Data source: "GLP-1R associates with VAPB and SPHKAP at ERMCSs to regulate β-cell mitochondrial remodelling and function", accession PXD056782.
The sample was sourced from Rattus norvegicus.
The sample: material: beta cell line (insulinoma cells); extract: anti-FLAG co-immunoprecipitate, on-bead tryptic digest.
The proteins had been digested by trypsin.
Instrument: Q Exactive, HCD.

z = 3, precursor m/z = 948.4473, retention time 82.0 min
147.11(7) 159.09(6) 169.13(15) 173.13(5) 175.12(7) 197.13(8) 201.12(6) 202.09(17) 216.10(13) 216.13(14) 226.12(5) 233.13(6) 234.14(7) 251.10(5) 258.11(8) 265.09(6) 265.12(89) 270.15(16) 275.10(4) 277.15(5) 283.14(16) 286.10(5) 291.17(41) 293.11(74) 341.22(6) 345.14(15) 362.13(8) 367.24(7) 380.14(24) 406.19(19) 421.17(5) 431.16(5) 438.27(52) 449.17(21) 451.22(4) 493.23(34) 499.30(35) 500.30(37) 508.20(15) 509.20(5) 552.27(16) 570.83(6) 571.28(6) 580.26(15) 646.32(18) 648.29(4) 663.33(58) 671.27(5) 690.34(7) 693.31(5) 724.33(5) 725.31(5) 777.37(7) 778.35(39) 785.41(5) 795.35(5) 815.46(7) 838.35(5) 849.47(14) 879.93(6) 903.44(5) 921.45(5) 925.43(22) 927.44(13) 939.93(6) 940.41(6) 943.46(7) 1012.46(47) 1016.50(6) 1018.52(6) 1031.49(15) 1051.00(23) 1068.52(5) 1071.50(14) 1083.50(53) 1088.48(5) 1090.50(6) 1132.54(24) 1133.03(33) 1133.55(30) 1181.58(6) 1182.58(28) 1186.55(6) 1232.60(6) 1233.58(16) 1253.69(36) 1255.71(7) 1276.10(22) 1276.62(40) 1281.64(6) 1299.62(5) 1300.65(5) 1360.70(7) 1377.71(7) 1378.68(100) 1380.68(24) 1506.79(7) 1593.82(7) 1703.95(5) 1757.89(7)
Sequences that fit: {"YESSLYSQEYSKPVVASFN(deam)GLSDGSK": "99%"}
Formula: C126H187N29O46 | Error: +0.6 ppm | Bonds covered: 20 of 25 | Order taken from the database: Y1-E2, S4-L5, S7-Q8, E9-Y10, G20-L21
Peak assignments: 147.11 -> y1, 169.13 -> int PV-CO, 173.13 -> int SL-CO, 197.13 -> int PV, 201.12 -> int SL, 216.10 -> int SQ, 216.13 -> y2-H2O, 234.14 -> y2, 251.10 -> int YS, 258.11 -> int QE, 265.12 -> a2, 275.10 -> b2-H2O, 277.15 -> int LY, 291.17 -> y3, 293.11 -> b2, 345.14 -> int SQE, 362.13 -> b3-H2O, 367.24 -> int PVVA, 380.14 -> b3, 406.19 -> y4, 421.17 -> int QEY, 449.17 -> b4-H2O, 451.22 -> int SSLY, 493.23 -> y5, 508.20 -> int YSQE, 552.27 -> a5, 580.26 -> b5, 663.33 -> y7, 724.33 -> b12-H2O^2, 725.31 -> b6-H2O, 778.35 -> y8, 925.43 -> y9, 940.41 -> b8-H2O, 943.46 -> y18^2, 1012.46 -> y10, 1051.00 -> y20^2, 1083.50 -> y11, 1132.54 -> y21^2, 1182.58 -> y12, 1232.60 -> y23^2, 1276.10 -> y24^2, 1281.64 -> y13, 1378.68 -> y14, 1506.79 -> y15, 1593.82 -> y16